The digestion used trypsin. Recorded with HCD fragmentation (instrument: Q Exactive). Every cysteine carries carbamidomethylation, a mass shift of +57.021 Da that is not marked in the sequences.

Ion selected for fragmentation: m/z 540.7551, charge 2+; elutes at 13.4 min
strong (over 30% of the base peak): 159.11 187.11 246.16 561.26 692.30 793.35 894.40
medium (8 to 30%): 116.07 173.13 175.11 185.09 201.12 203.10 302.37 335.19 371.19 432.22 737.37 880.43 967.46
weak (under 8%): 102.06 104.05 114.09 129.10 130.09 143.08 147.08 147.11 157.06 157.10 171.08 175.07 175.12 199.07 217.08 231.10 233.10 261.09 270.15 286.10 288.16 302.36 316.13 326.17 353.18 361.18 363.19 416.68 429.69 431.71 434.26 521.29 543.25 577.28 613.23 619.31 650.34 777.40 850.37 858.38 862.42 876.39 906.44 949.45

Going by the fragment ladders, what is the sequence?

The 2+ precursor at m/z 540.7551 corresponds to a neutral mass of 1079.496 Da.

The y ladder begins at 19.018 (water plus a proton) and is read from the C-terminus:
y1 175.12: +156.10 = R
y2 246.16: +71.04 = A
y3 361.18: +115.02 = D
y4 432.22: +71.04 = A
y5 561.26: +129.04 = E
y6 692.30: +131.04 = M
y7 793.35: +101.05 = T
y8 894.40: +101.05 = T
Gap from the last y ion to MH+: 186.10 = a gap (could be S + V, in either order)

With a proton (1.007) as the starting point, the b ladder from the N-terminus reads:
b2 187.11: +186.10 = a gap (could be S + V, in either order)
b3 288.16: +101.05 = T

Sequence with mass gaps: {186.10}TTMEADAR.

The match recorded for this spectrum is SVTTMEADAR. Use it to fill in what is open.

The gap of 186.10 is SV, calculated 186.100.
The whole peptide comes to 1079.492 Da, against 1079.496 measured.

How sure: 99%
Peak assignments: imm. E 102.06, imm. M 104.05, a_2 159.11, internal VT-CO 173.13, internal TT-CO 175.11, y_1 175.12, internal TT-H2O 185.09, b_2 187.11, internal VT 201.12, internal TT 203.10, internal TM 233.10, y_2 246.16, internal ME 261.09, b_3-H2O 270.15, b_3 288.16, y_3 361.18, b_4-H2O 371.19, y_4 432.22, y_5-H2O 543.25, y_5 561.26, y_6 692.30, y_7 793.35, y_8-H2O 876.39, y_8 894.40